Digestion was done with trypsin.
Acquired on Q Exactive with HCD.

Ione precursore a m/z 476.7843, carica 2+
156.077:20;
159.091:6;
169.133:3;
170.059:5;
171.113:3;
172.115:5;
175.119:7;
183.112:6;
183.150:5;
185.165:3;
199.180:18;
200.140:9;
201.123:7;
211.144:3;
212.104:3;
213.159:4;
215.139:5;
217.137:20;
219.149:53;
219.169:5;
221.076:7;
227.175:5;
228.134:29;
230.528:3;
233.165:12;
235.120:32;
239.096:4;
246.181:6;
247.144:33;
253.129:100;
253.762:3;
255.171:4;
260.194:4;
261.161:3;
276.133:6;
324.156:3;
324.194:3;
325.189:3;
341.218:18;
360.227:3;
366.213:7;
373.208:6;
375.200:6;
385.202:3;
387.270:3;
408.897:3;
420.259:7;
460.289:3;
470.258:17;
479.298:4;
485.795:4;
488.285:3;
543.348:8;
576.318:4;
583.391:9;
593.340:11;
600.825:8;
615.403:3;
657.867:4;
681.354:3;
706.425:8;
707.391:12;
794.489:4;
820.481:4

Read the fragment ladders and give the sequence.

Precursor neutral mass is 951.554 Da (m/z 476.7843, charge state 2+).

y series, read from the C-terminus, beginning at water plus a proton (19.018):
y1 156.077: +137.059 = H
y2 253.129: +97.052 = P
y3 366.213: +113.084 = L/I
y4 479.298: +113.085 = L/I
y5 593.340: +114.042 = N
y6 706.425: +113.085 = L/I
From the final y ion to the whole peptide (MH+): 246.14 = a gap (could be F + V, in either order)

In the b series, reading runs from the N-terminus and begins at a proton (1.007):
b2 247.144: +246.137 = a gap (could be F + V, in either order)
b3 360.227: +113.083 = L/I

Putting the steps together: [246.137 Da]LNLLPH. This is not a full sequence. Leu and Ile weigh the same, so both are written L.

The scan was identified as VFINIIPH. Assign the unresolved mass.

The gap of 246.137 is VF, calculated 246.137.
Its calculated mass is 951.554 Da, and the precursor gives 951.554.

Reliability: confident
Annotated peaks:
| m/z | ion |
|---|---|
| 156.077 | y_1 |
| 219.149 | a_2 |
| 235.120 | y_2-H2O |
| 247.144 | b_2 |
| 253.129 | y_2 |
| 341.218 | int. INI |
| 360.227 | b_3 |
| 366.213 | y_3 |
| 375.200 | int. FIN |
| 479.298 | y_4 |
| 488.285 | int. FINI |
| 576.318 | y_5-NH3 |
| 593.340 | y_5 |
| 706.425 | y_6 |